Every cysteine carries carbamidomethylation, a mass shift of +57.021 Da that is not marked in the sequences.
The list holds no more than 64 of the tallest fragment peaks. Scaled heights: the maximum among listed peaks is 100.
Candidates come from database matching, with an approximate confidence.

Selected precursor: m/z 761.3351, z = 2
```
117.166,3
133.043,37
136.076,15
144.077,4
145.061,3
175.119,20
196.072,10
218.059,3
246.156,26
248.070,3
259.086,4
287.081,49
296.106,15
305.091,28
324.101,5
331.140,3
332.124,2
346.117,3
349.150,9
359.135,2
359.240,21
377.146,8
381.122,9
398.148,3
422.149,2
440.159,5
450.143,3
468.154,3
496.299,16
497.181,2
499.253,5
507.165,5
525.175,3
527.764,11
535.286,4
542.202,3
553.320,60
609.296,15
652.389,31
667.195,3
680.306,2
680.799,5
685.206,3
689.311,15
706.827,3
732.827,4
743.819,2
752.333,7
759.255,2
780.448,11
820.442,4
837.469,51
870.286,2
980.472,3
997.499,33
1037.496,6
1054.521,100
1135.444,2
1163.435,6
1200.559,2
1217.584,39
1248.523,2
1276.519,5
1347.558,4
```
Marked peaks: {"C(cam) immonium": 133.043, "Y immonium": 136.076, "b(2)": 145.061, "y(1)": 175.119, "internal-GC": 218.059, "y(2)": 246.156, "internal-SC": 248.070, "b(3)-H2O": 287.081, "internal-CY-CO": 296.106, "b(3)": 305.091, "internal-CY": 324.101, "internal-CGQ": 346.117, "y(3)": 359.240, "internal-CYG": 381.122, "a(4)": 440.159, "b(4)-H2O": 450.143, "b(4)": 468.154, "y(4)": 496.299, "a(5)": 497.181, "y(9)++": 499.253, "b(5)-H2O": 507.165, "b(5)": 525.175, "y(10)++": 527.764, "y(5)": 553.320, "y(11)++": 609.296, "y(6)": 652.389, "b(6)-H2O": 667.195, "y(12)-NH3++": 680.799, "b(6)": 685.206, "y(12)++": 689.311, "y(13)++": 732.827, "precursor-H2O++": 752.333, "y(7)": 780.448, "y(8)-NH3": 820.442, "y(8)": 837.469, "b(8)": 870.286, "y(9)-NH3": 980.472, "y(9)": 997.499, "y(10)-NH3": 1037.496, "y(10)": 1054.521, "a(11)": 1135.444, "b(11)": 1163.435, "y(11)-NH3": 1200.559, "y(11)": 1217.584, "a(12)": 1248.523, "b(12)": 1276.519, "b(13)": 1347.558}
Leading candidate: GSCYGCGQVGHLAR [99%]
Modified residues: only the fixed ones
Monoisotopic mass: 1520.6613 Da
Mass error: -3.7 ppm
Intensity explained: 91%
Bond coverage: 13 of 13
Source protein: Zinc knuckle domain protein (A0A0F7SHP6)
Location: 139-152
Neutral mass: 1520.656 Da
Peptide ends: one end was not made by the enzyme
Order taken from the database: none

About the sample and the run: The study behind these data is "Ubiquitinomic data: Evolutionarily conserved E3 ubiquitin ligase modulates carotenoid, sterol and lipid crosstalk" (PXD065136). The analysed material came from Phaffia rhodozyma. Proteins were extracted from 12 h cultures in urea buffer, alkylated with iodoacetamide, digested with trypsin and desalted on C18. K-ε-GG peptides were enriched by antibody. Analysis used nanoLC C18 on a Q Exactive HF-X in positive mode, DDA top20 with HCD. The sample: strain: CBS 6938; genotype: wild type; material: cells; time: 12 h culture; extract: K-ε-GG ubiquitin remnant peptide enrichment. Digested with trypsin. Setup: Q Exactive HF-X, HCD.